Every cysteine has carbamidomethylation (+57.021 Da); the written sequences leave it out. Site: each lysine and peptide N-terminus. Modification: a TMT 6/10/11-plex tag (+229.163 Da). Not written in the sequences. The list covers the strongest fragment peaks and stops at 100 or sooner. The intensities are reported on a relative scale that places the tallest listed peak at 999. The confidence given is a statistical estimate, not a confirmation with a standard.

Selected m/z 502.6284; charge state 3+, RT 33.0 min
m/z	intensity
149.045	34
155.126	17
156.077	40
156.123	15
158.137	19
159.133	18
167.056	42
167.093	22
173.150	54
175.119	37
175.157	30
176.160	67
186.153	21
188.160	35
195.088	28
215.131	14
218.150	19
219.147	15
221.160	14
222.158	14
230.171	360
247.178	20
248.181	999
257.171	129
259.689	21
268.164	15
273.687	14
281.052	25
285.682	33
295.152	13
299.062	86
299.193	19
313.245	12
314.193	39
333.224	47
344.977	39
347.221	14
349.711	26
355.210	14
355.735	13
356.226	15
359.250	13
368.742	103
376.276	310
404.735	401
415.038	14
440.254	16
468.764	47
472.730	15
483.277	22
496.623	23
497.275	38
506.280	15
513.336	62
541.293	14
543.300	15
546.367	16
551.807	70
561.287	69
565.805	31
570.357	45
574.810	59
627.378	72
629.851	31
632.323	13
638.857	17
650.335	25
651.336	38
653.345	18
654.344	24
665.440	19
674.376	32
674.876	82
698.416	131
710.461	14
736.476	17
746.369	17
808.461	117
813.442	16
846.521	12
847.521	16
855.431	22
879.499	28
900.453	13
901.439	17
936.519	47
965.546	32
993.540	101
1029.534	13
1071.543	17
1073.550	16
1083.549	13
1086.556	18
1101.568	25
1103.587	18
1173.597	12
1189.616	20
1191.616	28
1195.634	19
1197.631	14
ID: M(+15.99)DSKGHK (confidence 60%)
Assignments: intact tag = 230.171, y_1 = 376.276, y_2++ = 257.171, b_5 = 993.540, y_2 = 513.336, b_4 = 936.519, b_4++ = 468.764, y_3 = 570.357, b_5++ = 497.275, y_3++ = 285.682, a_5 = 965.546, b_6++ = 565.805, p-H2O+++ = 496.623, y_1-NH3 = 359.250

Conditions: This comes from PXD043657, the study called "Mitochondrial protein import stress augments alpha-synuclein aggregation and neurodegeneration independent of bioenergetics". Sample species: Mus musculus. Experimental condition: material: spinal cord, Triton X-100 insoluble fraction; extract: 0.5% Triton X-100 insoluble fraction. The digesting enzyme was trypsin. Instrument for these spectra: Orbitrap Fusion Lumos.